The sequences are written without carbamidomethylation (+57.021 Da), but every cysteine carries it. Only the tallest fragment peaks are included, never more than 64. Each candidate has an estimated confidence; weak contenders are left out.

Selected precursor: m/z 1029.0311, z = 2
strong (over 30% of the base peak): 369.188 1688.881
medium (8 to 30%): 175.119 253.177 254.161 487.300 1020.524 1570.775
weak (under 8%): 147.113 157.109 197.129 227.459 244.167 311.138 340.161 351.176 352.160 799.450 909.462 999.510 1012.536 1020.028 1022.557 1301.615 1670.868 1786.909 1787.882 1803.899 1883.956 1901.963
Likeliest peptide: RPDPCALVLFGATGDLAQR
Match confidence: 0.90
Alternatives: none in contention
Elemental formula: C89H145N27O27S
Error: -2.3 ppm
Matched intensity: 86%
Bond coverage: 5 of 18
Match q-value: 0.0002
Source protein: Glucose-6-phosphate 1-dehydrogenase (zwf, Q1DDQ9)
Position in protein: 24-42
Taxon: Myxococcus xanthus
Observed mass: 2056.048 Da
Residues whose order the peaks leave open: R1-P2, P4-V8, L9-D15, L16-Q18
Fragment ions:
ion	m/z
y1	175.12
y4	487.30
y16	1688.88
y17	1803.90
b2	254.16
b3	369.19
b8	909.46
b15	1570.78
y1-H2O	157.11
y16-H2O	1670.87
b3-H2O	351.18
b3-NH3	352.16
parent-H2O^2	1020.03
parent-NH3^2	1020.52

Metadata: Sample organism: Myxococcus xanthus DK 1622. Conditions of this sample: strain: DK1622 derivative. Proteins were subjected to digestion with trypsin. The experiment used Q Exactive as its mass spectrometer.